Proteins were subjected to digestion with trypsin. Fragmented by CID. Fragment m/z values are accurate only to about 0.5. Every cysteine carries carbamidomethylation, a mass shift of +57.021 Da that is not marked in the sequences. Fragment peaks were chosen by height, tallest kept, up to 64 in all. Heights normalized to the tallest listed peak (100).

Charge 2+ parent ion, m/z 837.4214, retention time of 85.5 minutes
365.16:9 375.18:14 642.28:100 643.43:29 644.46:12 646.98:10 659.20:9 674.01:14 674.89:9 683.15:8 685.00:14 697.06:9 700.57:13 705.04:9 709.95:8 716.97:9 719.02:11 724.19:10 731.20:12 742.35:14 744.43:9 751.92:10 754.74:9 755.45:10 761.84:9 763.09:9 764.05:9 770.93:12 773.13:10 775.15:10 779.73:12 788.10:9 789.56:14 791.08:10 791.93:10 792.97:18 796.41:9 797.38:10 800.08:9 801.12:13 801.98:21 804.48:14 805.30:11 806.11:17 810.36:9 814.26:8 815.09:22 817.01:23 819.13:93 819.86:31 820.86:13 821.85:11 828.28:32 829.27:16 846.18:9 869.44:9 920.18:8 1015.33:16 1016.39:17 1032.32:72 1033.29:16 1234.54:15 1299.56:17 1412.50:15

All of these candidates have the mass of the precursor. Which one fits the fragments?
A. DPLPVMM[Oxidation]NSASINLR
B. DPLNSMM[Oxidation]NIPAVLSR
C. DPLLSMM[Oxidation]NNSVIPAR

Pick B, DPLNSMM[Oxidation]NIPAVLSR.

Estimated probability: 90%
Other candidates: DPLNSM[Oxidation]MNIPAVLSR - 10%
Assigned peaks, assuming the first: 642.28 is y6, 1032.32 is b9, 828.28 is precursor-H2O 2+, 643.43 is y6 isotope, 1016.39 is y9, 1299.56 is b12, 1033.29 is b9 isotope, 1015.33 is b9-NH3, 1412.50 is b13, 1234.54 is y11, 375.18 is y3, 755.45 is y7, 869.44 is y8